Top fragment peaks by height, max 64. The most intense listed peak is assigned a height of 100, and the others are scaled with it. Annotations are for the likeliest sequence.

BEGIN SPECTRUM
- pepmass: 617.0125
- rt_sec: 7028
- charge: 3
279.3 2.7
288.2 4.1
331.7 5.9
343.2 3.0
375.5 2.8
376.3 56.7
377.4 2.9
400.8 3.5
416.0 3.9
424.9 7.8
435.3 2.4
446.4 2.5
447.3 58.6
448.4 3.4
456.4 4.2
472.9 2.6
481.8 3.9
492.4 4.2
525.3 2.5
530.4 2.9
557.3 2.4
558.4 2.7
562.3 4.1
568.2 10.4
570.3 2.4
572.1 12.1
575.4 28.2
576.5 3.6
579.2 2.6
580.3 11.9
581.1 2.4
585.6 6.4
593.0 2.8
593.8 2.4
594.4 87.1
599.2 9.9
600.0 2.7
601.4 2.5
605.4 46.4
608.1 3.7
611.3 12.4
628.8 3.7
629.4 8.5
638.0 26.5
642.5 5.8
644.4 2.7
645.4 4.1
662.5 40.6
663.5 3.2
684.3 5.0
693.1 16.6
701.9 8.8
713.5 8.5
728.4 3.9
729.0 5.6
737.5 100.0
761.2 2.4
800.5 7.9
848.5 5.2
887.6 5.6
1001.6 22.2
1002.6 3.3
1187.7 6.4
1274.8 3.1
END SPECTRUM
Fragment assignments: 376.3 [y1]; 447.3 [y2]; 575.4 [y3]; 288.2 [y3++]; 662.5 [y4]; 848.5 [y5]; 424.9 [y5++]; 481.8 [y6++]; 525.3 [y7++]; 456.4 [b2]; 642.5 [b4]; 713.5 [b5]; 800.5 [b6]; 400.8 [b6++]; 887.6 [b7]; 1001.6 [b8]; 1187.7 [b9]; 594.4 [b9++]; 1274.8 [b10]; 638.0 [b10++]; 701.9 [b11++]; 737.5 [b12++]; 558.4 [y3-NH3]; 644.4 [y4-H2O]; 645.4 [y4-NH3]; 435.3 [b7-H2O++]; 693.1 [b11-H2O++]; 728.4 [b12-H2O++]; 611.3 [precursor-H2O+++]; 377.4 [y1 13C]; 448.4 [y2 13C]; 576.5 [y3 13C]; 663.5 [y4 13C]; 1002.6 [b8 13C]
Sequence: (tmt)-LLGEASSNWSQAK(tmt)
Match confidence: secure
Modified residues: a TMT 6/10/11-plex tag on the N-terminus and a TMT 6/10/11-plex tag on K13 | Molecular formula: C76[13C]8H135N19[15N]2O25 | Calculated mass: 1848.0147 Da | Error: +0.5 ppm | Share of listed intensity explained: 76% | Species: Homo sapiens

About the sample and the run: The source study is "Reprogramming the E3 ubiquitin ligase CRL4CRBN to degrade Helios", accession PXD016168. In terms of species, the sample is from Homo sapiens. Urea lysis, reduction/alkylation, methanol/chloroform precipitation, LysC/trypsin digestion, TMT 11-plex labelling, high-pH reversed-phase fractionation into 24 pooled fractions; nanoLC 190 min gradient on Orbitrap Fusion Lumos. Sample details: run type: fraction series; strain: Jurkat; material: cells; health: T-cell acute lymphoblastic leukemia cell line; time: 4 hours; tmt channels: vehicle (DMSO) x3, ALV1 1 µM, ALV2 1 µM; fraction: 14. Protein cleavage by trypsin. Peptides were fragmented with CID and the spectra were recorded on Orbitrap Fusion Lumos. Low-resolution MS/MS; allow 0.5 m/z on fragment masses.